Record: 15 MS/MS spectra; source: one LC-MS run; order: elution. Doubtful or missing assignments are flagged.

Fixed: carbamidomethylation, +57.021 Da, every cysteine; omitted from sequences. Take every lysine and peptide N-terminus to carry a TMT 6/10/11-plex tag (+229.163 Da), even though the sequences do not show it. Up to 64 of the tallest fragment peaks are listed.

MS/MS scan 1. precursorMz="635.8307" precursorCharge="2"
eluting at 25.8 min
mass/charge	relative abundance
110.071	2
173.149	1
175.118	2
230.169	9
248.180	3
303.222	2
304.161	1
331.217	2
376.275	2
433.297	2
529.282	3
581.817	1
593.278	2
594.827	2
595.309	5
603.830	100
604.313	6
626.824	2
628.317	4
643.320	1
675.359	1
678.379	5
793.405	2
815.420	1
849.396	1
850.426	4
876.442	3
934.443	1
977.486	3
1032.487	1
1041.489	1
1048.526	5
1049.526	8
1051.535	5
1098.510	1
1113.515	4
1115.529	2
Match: TM[+15.9949]DNMGK
Conf.: probable
Identified fragments: 230.169: whole tag, 303.222: a1, 331.217: b1, 376.275: y1, 433.297: y2, 529.282: b3-CH4SO, 593.278: b3, 603.830: prec-CH4SO++, 626.824: prec-H2O++, 643.320: b4-CH4SO, 678.379: y4, 793.405: y5, 876.442: y6-CH4SO

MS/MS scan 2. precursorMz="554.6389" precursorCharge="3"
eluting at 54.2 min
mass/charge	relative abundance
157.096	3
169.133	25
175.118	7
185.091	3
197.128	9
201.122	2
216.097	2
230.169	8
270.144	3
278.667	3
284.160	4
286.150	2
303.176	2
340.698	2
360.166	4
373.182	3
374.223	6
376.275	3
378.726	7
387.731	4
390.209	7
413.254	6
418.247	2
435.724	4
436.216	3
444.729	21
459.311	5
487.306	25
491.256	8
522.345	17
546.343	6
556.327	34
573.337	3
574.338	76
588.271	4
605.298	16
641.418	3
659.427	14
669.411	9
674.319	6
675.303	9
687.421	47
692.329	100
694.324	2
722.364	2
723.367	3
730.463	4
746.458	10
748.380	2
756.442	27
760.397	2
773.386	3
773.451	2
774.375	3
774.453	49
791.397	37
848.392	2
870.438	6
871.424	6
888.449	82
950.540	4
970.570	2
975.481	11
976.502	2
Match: GSLSLSPVSNTSQR
Conf.: confident
Identified fragments: 157.096: SP-CO internal, 169.133: PV-CO internal, 175.118: y1, 185.091: SP internal, 197.128: PV internal, 201.122: SL internal, 216.097: NT internal, 230.169: whole tag, 284.160: SPV internal, 286.150: y2-NH3, 303.176: y2, 373.182: y3-NH3, 374.223: b2, 390.209: y3, 435.724: y8-H2O++, 436.216: y8-NH3++, 444.729: y8++, 459.311: a3, 487.306: b3, 491.256: y4, 546.343: a4, 556.327: b4-H2O, 574.338: b4, 588.271: y5-NH3, 605.298: y5, 659.427: a5, 669.411: b5-H2O, 674.319: y6-H2O, 675.303: y6-NH3, 687.421: b5, 692.329: y6, 746.458: a6, 756.442: b6-H2O, 773.386: y7-H2O, 774.375: y7-NH3, 774.453: b6, 791.397: y7, 870.438: y8-H2O, 871.424: y8-NH3, 888.449: y8, 970.570: b8, 975.481: y9

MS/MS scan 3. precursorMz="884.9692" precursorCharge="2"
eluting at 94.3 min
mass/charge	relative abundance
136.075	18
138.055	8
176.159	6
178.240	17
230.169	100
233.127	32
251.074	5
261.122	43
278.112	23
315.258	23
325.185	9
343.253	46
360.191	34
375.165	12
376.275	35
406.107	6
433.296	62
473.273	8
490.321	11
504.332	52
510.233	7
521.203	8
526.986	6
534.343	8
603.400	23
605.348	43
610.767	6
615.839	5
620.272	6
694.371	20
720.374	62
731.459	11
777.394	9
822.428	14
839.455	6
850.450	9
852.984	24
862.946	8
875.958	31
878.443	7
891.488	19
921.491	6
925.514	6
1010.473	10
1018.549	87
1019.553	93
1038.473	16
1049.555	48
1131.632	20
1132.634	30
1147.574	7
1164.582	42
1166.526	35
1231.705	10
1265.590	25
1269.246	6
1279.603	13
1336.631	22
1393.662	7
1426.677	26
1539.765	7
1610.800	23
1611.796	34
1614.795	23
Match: IFDDGTCQVAGK
Conf.: confident
Identified fragments: 230.169: whole tag, 315.258: a1, 343.253: b1, 376.275: y1, 433.296: y2, 490.321: b2, 504.332: y3, 603.400: y4, 605.348: b3, 720.374: b4, 731.459: y5, 777.394: b5, 850.450: a6, 875.958: prec-H2O++, 878.443: b6, 891.488: y6, 1010.473: a7, 1038.473: b7, 1049.555: y8, 1164.582: y9, 1166.526: b8, 1265.590: b9, 1279.603: y10, 1336.631: b10, 1393.662: b11, 1426.677: y11

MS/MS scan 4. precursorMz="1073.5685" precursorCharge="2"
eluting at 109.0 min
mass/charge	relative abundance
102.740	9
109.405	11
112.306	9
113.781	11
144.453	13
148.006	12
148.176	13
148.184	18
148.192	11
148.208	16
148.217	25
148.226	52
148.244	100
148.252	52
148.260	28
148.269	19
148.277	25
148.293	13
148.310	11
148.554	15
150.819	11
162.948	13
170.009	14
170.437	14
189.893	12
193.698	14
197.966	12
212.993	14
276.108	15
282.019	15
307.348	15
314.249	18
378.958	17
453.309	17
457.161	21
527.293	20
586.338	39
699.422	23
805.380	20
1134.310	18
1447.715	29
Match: NLELLGGTVTNPGGSGTSSR
Conf.: possible
Identified fragments: 586.338: b3, 699.422: b4, 805.380: y9, 1447.715: y16

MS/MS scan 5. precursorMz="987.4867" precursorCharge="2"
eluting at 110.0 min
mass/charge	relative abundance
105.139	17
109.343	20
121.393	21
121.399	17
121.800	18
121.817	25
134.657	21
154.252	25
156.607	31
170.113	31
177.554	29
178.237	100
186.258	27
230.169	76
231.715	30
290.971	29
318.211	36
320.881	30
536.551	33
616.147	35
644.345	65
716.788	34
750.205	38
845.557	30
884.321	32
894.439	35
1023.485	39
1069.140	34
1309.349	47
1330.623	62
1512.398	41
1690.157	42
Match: GLEDSYESSVTFPTGR
Conf.: possible
Identified fragments: 230.169: whole tag, 644.345: b4, 894.439: b6, 1023.485: b7, 1330.623: y12

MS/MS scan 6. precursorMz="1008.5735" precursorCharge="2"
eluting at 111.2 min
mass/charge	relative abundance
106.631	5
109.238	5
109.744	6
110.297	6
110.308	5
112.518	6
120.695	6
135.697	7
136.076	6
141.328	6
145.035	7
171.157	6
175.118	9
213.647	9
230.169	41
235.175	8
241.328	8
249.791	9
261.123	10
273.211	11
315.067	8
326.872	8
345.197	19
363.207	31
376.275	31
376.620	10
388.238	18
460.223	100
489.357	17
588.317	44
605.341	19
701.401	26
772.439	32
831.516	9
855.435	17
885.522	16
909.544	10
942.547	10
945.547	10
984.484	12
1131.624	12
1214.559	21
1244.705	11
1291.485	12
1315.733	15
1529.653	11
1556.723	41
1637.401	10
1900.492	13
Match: TQELLAEVQGLGDGK
Conf.: likely
Other possibilities: TQELALEVQGLGDGK (unlikely)
Identified fragments under the best match: 230.169: whole tag, 376.275: y1, 588.317: b3, 605.341: y4, 701.401: b4, 885.522: b6, 1131.624: y9, 1315.733: y11

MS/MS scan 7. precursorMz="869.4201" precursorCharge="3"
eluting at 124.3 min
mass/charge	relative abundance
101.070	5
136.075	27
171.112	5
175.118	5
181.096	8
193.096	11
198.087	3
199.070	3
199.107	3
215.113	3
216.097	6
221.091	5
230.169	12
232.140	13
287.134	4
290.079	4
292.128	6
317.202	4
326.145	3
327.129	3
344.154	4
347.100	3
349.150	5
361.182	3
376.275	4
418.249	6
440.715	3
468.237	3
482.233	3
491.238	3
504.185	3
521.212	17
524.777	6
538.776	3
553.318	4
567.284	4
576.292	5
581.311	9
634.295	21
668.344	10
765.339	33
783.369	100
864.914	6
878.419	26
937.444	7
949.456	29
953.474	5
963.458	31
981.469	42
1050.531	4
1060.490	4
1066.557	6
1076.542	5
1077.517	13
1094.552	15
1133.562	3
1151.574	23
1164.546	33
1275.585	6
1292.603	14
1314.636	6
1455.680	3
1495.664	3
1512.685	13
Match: STYSDPTIGYQSQALMLCEGR
Conf.: confident
Identified fragments: 101.070: imm. Q, 136.075: imm. Y, 171.112: IG internal, 175.118: y1, 181.096: y3++, 193.096: GY-CO internal, 198.087: QS-H2O internal, 199.107: PT internal, 215.113: y2-NH3, 216.097: QS internal, 221.091: GY internal, 230.169: whole tag, 232.140: y2, 287.134: SQA internal, 290.079: CE internal, 292.128: YQ internal, 317.202: b1, 344.154: y3-NH3, 347.100: CEG internal, 349.150: GYQ internal, 361.182: y3, 418.249: b2, 504.185: y4-NH3, 521.212: y4, 553.318: a3, 581.311: b3, 634.295: y5, 668.344: b4, 765.339: y6, 783.369: b5, 878.419: y7, 949.456: y8, 953.474: a7, 963.458: b7-H2O, 981.469: b7, 1060.490: y9-NH3, 1066.557: a8, 1076.542: b8-H2O, 1077.517: y9, 1094.552: b8, 1133.562: b9-H2O, 1151.574: b9, 1164.546: y10, 1275.585: y11-NH3, 1292.603: y11, 1314.636: b10, 1495.664: y13-NH3, 1512.685: y13

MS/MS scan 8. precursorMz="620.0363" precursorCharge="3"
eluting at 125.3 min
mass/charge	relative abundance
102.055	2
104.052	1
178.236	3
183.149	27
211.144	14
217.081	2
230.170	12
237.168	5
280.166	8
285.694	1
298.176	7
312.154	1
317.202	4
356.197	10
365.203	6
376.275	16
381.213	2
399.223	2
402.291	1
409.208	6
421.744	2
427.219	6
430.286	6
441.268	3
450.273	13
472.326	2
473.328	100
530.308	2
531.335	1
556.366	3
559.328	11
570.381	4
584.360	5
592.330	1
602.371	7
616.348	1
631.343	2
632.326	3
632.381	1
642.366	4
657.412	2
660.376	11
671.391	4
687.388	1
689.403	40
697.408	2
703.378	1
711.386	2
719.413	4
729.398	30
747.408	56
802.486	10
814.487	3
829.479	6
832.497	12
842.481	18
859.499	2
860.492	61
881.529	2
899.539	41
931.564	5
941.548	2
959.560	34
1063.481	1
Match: SLETSLVPLSEPK
Conf.: confident
Identified fragments: 102.055: imm. E, 183.149: PL-CO internal, 211.144: PL internal, 217.081: SE internal, 230.170: whole tag, 237.168: y2++, 280.166: PLS-H2O internal, 298.176: PLS internal, 317.202: b1, 376.275: y1, 402.291: a2, 427.219: PLSE internal, 430.286: b2, 441.268: y6-H2O++, 450.273: y6++, 473.328: y2, 531.335: a3, 559.328: b3, 584.360: y3-H2O, 602.371: y3, 632.381: a4, 642.366: b4-H2O, 660.376: b4, 671.391: y4-H2O, 689.403: y4, 719.413: a5, 729.398: b5-H2O, 747.408: b5, 802.486: y5, 832.497: a6, 842.481: b6-H2O, 860.492: b6, 881.529: y6-H2O, 899.539: y6, 931.564: a7, 941.548: b7-H2O, 959.560: b7

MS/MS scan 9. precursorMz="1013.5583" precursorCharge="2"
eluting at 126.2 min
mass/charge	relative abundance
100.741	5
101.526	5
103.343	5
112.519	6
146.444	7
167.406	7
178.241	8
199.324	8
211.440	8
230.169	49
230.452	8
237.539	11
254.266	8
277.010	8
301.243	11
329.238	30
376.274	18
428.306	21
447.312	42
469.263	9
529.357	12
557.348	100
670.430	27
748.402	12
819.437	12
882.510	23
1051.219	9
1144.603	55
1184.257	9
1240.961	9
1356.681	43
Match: VVEIPDPVEAGEDAK
Conf.: confident
Identified fragments: 230.169: whole tag, 301.243: a1, 329.238: b1, 376.274: y1, 428.306: b2, 447.312: y2, 529.357: a3, 557.348: b3, 670.430: b4, 748.402: y5, 819.437: y6, 882.510: b6, 1144.603: y9, 1356.681: y11

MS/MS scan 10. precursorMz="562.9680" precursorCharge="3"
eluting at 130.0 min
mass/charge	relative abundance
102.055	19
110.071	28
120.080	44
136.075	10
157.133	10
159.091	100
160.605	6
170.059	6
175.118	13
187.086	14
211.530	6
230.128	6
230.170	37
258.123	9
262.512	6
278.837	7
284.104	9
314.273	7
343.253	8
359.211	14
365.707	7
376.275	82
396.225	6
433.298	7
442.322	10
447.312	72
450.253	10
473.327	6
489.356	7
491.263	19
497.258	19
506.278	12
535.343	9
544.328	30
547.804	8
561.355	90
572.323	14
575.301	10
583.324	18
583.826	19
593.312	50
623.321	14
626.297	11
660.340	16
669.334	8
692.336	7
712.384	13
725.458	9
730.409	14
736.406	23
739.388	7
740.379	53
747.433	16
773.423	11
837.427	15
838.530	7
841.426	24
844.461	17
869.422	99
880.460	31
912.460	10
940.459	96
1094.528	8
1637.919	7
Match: EFSFEAWNAK
Conf.: confident
Identified fragments: 102.055: imm. E, 120.080: imm. F, 159.091: imm. W, 230.128: AW-CO internal, 230.170: whole tag, 258.123: AW internal, 359.211: b1, 365.707: y4-NH3++, 376.275: y1, 447.312: y2, 506.278: b2, 544.328: y3-NH3, 561.355: y3, 575.301: b3-H2O, 593.312: b3, 712.384: a4, 730.409: y4-NH3, 740.379: b4, 747.433: y4, 841.426: a5, 869.422: b5, 912.460: a6, 940.459: b6

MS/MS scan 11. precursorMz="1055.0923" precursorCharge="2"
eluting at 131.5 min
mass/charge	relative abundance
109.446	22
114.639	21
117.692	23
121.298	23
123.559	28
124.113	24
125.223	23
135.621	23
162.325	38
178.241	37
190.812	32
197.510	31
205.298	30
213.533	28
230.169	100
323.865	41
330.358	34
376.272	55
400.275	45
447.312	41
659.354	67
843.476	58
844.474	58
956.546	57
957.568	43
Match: QATEIAILNANYMAK
Conf.: probable
Identified fragments: 230.169: whole tag, 376.272: y1, 447.312: y2, 659.354: b4, 843.476: b6, 844.474: b6 iso1, 956.546: b7

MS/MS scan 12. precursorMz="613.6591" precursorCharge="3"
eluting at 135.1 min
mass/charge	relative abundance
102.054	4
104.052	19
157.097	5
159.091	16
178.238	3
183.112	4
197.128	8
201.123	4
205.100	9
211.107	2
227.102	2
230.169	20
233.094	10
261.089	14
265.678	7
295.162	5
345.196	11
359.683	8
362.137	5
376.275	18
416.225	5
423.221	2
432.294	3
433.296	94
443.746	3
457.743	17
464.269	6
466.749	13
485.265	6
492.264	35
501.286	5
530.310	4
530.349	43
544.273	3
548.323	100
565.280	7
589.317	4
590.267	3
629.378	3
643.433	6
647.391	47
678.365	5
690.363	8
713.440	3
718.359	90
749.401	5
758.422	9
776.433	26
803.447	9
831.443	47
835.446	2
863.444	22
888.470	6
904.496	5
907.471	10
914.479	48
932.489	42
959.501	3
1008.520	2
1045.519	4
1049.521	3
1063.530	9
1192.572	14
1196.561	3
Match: DFPELTMEVDGK
Conf.: confident
Identified fragments: 102.054: imm. E, 104.052: imm. M, 205.100: TM-CO internal, 227.102: PE internal, 230.169: whole tag, 233.094: TM internal, 261.089: ME internal, 345.196: b1, 362.137: TME internal, 376.275: y1, 433.296: y2, 464.269: a2, 492.264: b2, 530.310: y3-H2O, 548.323: y3, 589.317: b3, 629.378: y4-H2O, 647.391: y4, 690.363: a4, 718.359: b4, 758.422: y5-H2O, 776.433: y5, 803.447: a5, 831.443: b5, 904.496: a6, 907.471: y6, 914.479: b6-H2O, 932.489: b6, 1008.520: y7, 1045.519: b7-H2O, 1063.530: b7, 1192.572: b8

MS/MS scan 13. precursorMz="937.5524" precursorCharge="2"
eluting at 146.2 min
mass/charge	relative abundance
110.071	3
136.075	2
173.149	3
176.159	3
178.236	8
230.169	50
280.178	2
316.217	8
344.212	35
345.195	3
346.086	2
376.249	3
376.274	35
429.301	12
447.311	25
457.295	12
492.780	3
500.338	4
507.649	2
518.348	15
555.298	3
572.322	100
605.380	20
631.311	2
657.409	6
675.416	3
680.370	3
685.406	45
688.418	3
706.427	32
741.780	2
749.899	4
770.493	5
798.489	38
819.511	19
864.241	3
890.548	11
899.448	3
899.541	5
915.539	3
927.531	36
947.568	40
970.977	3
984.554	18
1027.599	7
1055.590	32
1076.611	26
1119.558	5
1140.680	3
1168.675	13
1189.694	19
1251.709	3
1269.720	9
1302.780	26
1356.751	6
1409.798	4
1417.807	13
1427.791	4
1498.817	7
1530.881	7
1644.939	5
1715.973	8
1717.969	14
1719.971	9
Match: NLDLLEGAITSAAK
Conf.: confident
Identified fragments: 230.169: whole tag, 316.217: a1, 344.212: b1, 376.274: y1, 429.301: a2, 447.311: y2, 457.295: b2, 500.338: y3-H2O, 518.348: y3, 555.298: b3-NH3, 572.322: b3, 605.380: y4, 657.409: a4, 685.406: b4, 688.418: y5-H2O, 706.427: y5, 770.493: a5, 798.489: b5, 819.511: y6, 890.548: y7, 899.541: a6, 927.531: b6, 947.568: y8, 984.554: b7, 1027.599: a8, 1055.590: b8, 1076.611: y9, 1140.680: a9, 1168.675: b9, 1189.694: y10, 1251.709: b10-H2O, 1269.720: b10, 1302.780: y11, 1356.751: b11, 1417.807: y12, 1427.791: b12, 1498.817: b13, 1530.881: y13

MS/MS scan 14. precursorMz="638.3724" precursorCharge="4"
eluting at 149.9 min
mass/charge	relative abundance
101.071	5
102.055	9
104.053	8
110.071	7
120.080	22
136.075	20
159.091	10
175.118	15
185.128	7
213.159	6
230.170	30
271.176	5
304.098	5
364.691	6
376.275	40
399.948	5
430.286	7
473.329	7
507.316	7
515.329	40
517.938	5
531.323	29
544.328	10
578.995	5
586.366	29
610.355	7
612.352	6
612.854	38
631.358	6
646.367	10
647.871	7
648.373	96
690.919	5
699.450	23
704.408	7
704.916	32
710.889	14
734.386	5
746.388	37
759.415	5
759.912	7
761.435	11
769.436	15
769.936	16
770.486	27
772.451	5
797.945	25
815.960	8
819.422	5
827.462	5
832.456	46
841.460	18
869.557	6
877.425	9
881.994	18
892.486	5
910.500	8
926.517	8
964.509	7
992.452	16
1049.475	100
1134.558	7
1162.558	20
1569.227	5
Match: DKPVYYALEGSVAIAGAVIR
Conf.: confident
Identified fragments: 102.055: imm. E, 136.075: imm. Y, 175.118: y1, 185.128: AL internal, 213.159: VI internal, 230.170: whole tag, 271.176: y2-NH3, 515.329: y5, 531.323: b5++, 586.366: y6, 612.854: b6++, 648.373: b7++, 699.450: y7, 704.916: b8++, 769.436: b9++, 769.936: b9++ iso1, 770.486: y8, 797.945: b10++, 832.456: b11-H2O++, 841.460: b11++, 869.557: y9, 881.994: b12-H2O++, 926.517: b13++

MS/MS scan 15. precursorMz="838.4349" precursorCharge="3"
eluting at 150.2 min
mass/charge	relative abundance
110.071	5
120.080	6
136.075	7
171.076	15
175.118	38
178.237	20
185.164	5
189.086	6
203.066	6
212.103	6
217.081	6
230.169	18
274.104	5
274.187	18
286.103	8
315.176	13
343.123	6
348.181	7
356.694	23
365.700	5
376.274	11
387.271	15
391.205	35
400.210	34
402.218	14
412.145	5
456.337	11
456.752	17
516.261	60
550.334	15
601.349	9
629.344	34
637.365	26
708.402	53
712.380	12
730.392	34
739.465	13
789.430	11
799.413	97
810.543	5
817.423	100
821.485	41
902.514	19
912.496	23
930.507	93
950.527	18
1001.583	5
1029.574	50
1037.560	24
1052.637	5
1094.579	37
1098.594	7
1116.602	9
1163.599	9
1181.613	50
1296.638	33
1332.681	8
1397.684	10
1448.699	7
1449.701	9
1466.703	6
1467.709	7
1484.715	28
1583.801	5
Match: GDNLTSLVSTDSGSEIASYLVR
Conf.: confident
Identified fragments: 136.075: imm. Y, 171.076: TS-H2O internal, 175.118: y1, 189.086: TS internal, 203.066: DS internal, 217.081: TD internal, 230.169: whole tag, 274.104: GSE internal, 274.187: y2, 387.271: y3, 402.218: b2, 516.261: b3, 550.334: y4, 601.349: a4, 629.344: b4, 637.365: y5, 708.402: y6, 712.380: b5-H2O, 730.392: b5, 789.430: a6, 799.413: b6-H2O, 817.423: b6, 821.485: y7, 902.514: a7, 912.496: b7-H2O, 930.507: b7, 950.527: y8, 1001.583: a8, 1029.574: b8, 1037.560: y9, 1094.579: y10, 1098.594: b9-H2O, 1116.602: b9, 1163.599: y11-H2O, 1181.613: y11, 1296.638: y12, 1332.681: b11, 1397.684: y13, 1466.703: y14-H2O, 1467.709: y14-H2O iso1, 1484.715: y14, 1583.801: y15

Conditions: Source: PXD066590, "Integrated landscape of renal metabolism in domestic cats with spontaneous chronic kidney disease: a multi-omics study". Source species: Felis catus. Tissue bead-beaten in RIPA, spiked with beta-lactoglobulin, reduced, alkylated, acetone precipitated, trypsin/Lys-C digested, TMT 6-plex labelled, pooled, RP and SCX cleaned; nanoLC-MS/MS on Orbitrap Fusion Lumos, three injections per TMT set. Conditions of this sample: material: kidney cortex. The protease here was trypsin. Source instrument: Orbitrap Fusion Lumos.